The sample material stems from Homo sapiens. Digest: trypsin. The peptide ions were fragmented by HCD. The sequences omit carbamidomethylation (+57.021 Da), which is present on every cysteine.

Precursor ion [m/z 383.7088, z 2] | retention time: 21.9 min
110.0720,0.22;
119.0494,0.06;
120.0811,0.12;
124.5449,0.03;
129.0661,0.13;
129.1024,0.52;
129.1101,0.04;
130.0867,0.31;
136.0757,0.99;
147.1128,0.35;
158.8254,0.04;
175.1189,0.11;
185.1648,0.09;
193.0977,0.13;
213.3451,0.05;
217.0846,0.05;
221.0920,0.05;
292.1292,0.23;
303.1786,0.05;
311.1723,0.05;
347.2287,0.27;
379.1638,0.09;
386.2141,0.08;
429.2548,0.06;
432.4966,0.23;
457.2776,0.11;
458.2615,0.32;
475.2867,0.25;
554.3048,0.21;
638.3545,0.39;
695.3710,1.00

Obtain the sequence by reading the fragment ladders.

For precursor m/z 383.7088 and charge 2+: neutral mass 765.403 Da.

y series, C-terminal residue first, counted from water plus a proton (19.018):
y1 147.1128: +128.0950 = K
y3 347.2287: +200.1159 = a gap (could be L/I + S, or T + V, in either order)
y4 475.2867: +128.0580 = Q
y5 638.3545: +163.0678 = Y
y6 695.3710: +57.0165 = G
Delta mass, final y ion to intact peptide (MH+): 71.04 = A

b series | from N-terminus | start H+ (1.007):
b(n) 129.0661: +128.0588 = a gap (could be Q, or A + G, in either order)
b(n) 292.1292: +163.0631 = Y

Partial sequence: AGYQ[gap 200.1159]K.

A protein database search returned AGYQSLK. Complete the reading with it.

- SL: calculated 200.116, observed 200.1159
Calculated mass 765.402 Da; observed 765.403 Da.

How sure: 99%
Peaks accounted for:
147.1128	y1+
347.2287	y3+
475.2867	y4+
638.3545	y5+
695.3710	y6+
129.0661	b2+
292.1292	b3+
129.1024	y1-H2O+
130.0867	y1-NH3+
457.2776	y4-H2O+
458.2615	y4-NH3+
193.0977	internal GY-CO
221.0920	internal GY
379.1638	internal YQS
136.0757	immonium Y